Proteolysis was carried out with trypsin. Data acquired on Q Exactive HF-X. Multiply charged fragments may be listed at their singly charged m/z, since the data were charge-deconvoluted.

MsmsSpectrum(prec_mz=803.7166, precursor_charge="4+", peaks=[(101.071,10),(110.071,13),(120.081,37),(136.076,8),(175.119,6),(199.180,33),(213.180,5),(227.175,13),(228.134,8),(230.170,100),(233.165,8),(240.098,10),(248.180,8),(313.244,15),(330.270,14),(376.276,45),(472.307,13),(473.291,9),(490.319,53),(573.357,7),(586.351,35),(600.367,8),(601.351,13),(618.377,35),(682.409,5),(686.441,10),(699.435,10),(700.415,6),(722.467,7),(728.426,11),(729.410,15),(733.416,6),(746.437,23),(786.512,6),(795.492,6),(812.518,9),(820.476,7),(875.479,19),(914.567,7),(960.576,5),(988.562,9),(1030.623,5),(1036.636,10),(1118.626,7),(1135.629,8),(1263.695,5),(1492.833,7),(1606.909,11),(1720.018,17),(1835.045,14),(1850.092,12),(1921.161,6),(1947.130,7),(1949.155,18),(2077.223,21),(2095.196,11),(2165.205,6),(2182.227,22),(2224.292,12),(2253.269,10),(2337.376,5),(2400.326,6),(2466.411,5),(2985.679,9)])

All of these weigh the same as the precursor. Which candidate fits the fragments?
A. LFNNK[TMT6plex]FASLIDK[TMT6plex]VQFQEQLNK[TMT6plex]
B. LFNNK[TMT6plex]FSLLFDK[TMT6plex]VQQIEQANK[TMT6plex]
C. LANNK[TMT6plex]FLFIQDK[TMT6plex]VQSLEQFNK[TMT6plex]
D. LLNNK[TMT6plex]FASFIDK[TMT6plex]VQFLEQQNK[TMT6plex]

D
Matched b and y fragment ions: 12 for A, 2 for B, 4 for C and 25 for D.

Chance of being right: 99%
Annotated peaks:
- y1, 376.276
- y2, 490.319
- y3, 618.377
- y4, 746.437
- y5, 875.479
- y6, 988.562
- y7, 1135.629
- y8, 1263.695
- y10, 1720.018
- y11, 1835.045
- y13, 2095.196
- y14, 2182.227
- y15, 2253.269
- y16, 2400.326
- y19, 2985.679
- b2, 227.175
- b5, 812.518
- b7, 1030.623
- b11, 1492.833
- b12, 1850.092
- b13, 1949.155
- b14, 2077.223
- b15, 2224.292
- b16, 2337.376
- b17, 2466.411
- y2-H2O, 472.307
- y2-NH3, 473.291
- y3-H2O, 600.367
- y3-NH3, 601.351
- y4-H2O, 728.426
- y4-NH3, 729.410
- y14-NH3, 2165.205
- b5-NH3, 795.492
- a2, 199.180
- a13, 1921.161
- int(LN), 228.134
- int(NNK[TMT6plex]), 586.351
- int(LNNK[TMT6plex]), 699.435
- int(DK[TMT6plex]VQ), 700.415
- int(NNK[TMT6plex]F), 733.416
- imm Q, 101.071
- imm F, 120.081
- intact tag, 230.170